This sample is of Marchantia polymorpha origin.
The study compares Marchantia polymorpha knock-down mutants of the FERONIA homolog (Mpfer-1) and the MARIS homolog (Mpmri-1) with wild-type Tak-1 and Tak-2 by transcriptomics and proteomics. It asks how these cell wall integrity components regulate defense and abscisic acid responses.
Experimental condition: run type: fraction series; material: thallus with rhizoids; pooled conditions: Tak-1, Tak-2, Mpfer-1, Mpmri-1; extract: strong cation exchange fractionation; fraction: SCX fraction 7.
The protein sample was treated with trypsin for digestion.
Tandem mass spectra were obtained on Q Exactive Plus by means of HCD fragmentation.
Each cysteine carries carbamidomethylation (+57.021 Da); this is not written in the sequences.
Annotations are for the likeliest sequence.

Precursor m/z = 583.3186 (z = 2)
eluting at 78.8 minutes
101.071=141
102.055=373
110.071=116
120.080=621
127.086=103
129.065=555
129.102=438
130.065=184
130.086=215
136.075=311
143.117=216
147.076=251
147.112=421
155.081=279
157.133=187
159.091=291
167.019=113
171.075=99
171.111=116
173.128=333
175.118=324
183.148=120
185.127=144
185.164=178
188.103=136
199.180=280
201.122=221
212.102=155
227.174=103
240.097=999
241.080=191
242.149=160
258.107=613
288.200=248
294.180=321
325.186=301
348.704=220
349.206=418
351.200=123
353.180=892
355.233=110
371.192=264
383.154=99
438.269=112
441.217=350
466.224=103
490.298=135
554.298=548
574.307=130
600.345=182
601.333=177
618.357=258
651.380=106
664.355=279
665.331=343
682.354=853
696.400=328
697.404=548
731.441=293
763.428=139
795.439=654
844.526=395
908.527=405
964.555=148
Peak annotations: 147.11 -> y1 | 294.18 -> y2 | 441.22 -> y3 | 554.30 -> y4 | 682.35 -> y5 | 795.44 -> y6 | 908.53 -> y7 | 258.11 -> b2 | 371.19 -> b3 | 129.10 -> y1-H2O | 130.09 -> y1-NH3 | 490.30 -> y4-CH4SO | 618.36 -> y5-CH4SO | 665.33 -> y5-NH3 | 731.44 -> y6-CH4SO | 844.53 -> y7-CH4SO | 240.10 -> b2-H2O | 241.08 -> b2-NH3 | 353.18 -> b3-H2O | 102.06 -> a1 | 574.31 -> prec-H2O++ | 199.18 -> internal LI-CO | 227.17 -> internal LI | 242.15 -> internal QL | 355.23 -> internal QLI | 101.07 -> imm. Q | 120.08 -> imm. F
Peptide: EQLIQLM(+15.99)FK
Probability correct: 99%
Other candidates: nothing close
Mods: oxidation on M7
Elemental formula: C53H88N12O15S
Calculated mass: 1164.6213 Da
Matched intensity: 57%
Protein: CG-1 domain-containing protein (AXG93_3016s1380, A0A176WCI9)
Location: 849-857
Taxon: Marchantia polymorpha
Observed mass: 1164.623 Da